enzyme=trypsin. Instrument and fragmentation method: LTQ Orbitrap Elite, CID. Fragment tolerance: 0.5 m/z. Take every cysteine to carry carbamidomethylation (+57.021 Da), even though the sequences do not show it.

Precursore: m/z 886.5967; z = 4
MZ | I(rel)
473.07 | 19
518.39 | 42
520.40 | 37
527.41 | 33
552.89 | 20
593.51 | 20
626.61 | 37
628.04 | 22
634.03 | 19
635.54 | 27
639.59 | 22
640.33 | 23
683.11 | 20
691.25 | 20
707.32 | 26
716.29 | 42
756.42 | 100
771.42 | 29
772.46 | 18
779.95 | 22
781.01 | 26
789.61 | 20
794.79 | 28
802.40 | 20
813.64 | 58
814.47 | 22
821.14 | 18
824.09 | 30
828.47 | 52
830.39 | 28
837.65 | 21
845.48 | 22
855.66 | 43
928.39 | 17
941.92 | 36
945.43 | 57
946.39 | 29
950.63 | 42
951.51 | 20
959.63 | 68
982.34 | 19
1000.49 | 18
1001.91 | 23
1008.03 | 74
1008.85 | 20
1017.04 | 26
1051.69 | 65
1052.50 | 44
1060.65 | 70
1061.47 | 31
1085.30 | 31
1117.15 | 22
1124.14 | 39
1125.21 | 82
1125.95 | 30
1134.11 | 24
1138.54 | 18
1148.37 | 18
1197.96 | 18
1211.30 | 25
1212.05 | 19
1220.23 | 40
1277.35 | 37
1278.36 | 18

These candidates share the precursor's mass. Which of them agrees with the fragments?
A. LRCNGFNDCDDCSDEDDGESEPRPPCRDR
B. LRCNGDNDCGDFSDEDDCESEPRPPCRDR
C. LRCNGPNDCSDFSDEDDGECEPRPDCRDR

It's B: LRCNGDNDCGDFSDEDDCESEPRPPCRDR. The number of matched b and y ions is 7 for A, 24 for B and 5 for C.

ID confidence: 99%
Explained peaks: b(13) 2+ or y(18) 3+ at 756.42, y(17) 2+ at 1060.65, y(15) 2+ at 959.63, b(14) 2+ or y(20) 3+ at 813.64, b(8) at 945.43, b(6) at 716.29, y(20) 2+ at 1220.23, b(28) 3+ at 1124.14, b(11) at 1277.35, b(8) isotope at 946.39, b(7) at 830.39, y(19) 3+ at 794.79, y(10) 2+ at 635.54, y(16) 2+ at 1017.04, y(18) 2+ at 1134.11, y(12) 2+ at 779.95, b(11) isotope at 1278.36, b(8)-NH3 at 928.39